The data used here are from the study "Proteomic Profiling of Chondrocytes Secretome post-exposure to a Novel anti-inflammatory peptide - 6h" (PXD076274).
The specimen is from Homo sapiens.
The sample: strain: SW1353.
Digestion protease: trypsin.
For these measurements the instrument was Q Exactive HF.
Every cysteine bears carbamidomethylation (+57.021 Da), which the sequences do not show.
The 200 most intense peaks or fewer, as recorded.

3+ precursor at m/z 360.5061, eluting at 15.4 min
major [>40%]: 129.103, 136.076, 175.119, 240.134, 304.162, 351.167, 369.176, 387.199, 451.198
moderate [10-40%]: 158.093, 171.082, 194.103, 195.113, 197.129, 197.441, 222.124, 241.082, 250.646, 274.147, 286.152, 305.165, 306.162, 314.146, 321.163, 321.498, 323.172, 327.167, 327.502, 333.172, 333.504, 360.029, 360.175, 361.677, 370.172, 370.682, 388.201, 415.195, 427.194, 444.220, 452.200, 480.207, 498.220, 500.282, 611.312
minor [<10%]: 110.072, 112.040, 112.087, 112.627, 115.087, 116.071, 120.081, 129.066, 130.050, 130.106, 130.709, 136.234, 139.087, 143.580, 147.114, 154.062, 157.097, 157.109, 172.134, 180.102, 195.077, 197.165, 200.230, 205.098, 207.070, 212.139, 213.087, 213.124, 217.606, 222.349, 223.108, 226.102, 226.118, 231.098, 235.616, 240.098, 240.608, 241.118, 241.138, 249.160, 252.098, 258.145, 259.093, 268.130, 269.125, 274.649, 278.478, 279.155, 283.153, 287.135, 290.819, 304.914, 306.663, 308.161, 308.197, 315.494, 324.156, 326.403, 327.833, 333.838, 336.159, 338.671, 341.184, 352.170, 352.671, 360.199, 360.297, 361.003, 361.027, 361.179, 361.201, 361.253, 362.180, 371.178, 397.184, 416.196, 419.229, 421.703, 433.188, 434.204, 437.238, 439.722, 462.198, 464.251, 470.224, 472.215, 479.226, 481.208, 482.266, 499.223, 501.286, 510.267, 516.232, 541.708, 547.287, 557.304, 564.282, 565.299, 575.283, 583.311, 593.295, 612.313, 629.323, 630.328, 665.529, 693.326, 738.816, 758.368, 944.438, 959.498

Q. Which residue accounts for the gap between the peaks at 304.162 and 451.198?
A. Observed difference: 147.036. Matching residue: methionine (M) with oxidation. Residue mass: 147.035.

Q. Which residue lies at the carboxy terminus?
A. R, arginine.

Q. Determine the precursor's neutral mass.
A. 1078.496 Da, obtained as 3 × (m/z − 1.00728).

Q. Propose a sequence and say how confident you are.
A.
* EKEELM[Oxidation]ER (secure)

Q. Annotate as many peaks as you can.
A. 175.12 (y1 +R); 304.16 (y2 +E); 451.20 (y3 +M[Oxidation]); 226.10 (y3 2+); 564.28 (y4 +L); 693.33 (y5 +E); 258.15 (b2 +EK); 516.23 (b4 +EE); 157.11 (y1-H2O); 158.09 (y1-NH3); 286.15 (y2-H2O); 287.14 (y2-NH3); 143.58 (y2-H2O 2+); 387.20 (y3-CH4SO); 433.19 (y3-H2O); 194.10 (y3-CH4SO 2+); 500.28 (y4-CH4SO); 629.32 (y5-CH4SO); 758.37 (y6-CH4SO); 240.13 (b2-H2O); 241.12 (b2-NH3); 369.18 (b3-H2O); 498.22 (b4-H2O); 112.09 (Imm-R-NH3); 305.17 (y2 isotope); 388.20 (y3-CH4SO isotope); 452.20 (y3 isotope); 499.22 (b4-H2O isotope); 501.29 (y4-CH4SO isotope); 630.33 (y5-CH4SO isotope)

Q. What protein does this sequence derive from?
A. Moesin (MSN, P26038), residues 343 to 350 (shared; other genes: 1).

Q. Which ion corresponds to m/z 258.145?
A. m/z 258.145 = b2; the first 2 residues (EK), charge 1+.